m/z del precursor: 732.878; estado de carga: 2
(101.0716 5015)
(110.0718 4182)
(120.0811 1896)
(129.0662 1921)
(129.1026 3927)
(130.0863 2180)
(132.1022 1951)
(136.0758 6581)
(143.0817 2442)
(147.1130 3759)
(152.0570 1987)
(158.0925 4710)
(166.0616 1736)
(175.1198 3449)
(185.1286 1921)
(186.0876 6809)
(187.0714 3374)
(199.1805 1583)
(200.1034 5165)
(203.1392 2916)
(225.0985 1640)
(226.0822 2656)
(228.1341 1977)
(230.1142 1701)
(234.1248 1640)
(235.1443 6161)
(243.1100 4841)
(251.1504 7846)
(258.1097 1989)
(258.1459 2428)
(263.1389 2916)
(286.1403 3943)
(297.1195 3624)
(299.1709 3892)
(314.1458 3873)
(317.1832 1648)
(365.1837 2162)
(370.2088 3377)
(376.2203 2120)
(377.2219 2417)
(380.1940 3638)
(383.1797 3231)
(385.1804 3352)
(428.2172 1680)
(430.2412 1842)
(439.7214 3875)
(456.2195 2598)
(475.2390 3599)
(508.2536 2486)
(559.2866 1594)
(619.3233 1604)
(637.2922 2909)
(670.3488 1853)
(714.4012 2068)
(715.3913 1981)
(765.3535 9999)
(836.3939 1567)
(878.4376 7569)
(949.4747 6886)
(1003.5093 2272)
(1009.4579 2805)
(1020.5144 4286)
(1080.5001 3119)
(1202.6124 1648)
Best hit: LHEQEQIAAQNAL, very high
Formula: C62H101N19O22 | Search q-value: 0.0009 | Protein: Small ribosomal subunit protein mS31 (mrps-31, Q09261) | Position in protein: 371-383 | Species: Caenorhabditis elegans
Assigned peaks: 765.3535 is b(6); 251.1504 is b(2); 878.4376 is b(7); 949.4747 is b(8); 101.0716 is Imm-Q; 1020.5144 is b(9); 110.0718 is Imm-H; 299.1709 is y(3)-H2O; 439.7214 is b(7) 2+; 314.1458 is internal-AQN; 380.1940 is b(3); 475.2390 is b(8) 2+; 385.1804 is internal-AAQN; 383.1797 is b(6) 2+; 203.1392 is y(2); 637.2922 is b(5); 508.2536 is b(4); 132.1022 is y(1); 185.1286 is y(2)-H2O; 428.2172 is y(4)-NH3; 317.1832 is y(3)

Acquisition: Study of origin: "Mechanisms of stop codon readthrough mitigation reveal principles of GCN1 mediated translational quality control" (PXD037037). Organisms in this study: Caenorhabditis elegans and Homo sapiens. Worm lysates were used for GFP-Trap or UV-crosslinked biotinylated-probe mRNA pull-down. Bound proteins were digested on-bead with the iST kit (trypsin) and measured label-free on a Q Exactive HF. The proteins were cleaved with trypsin. Spectra were acquired by HCD fragmentation; the instrument was Q Exactive HF.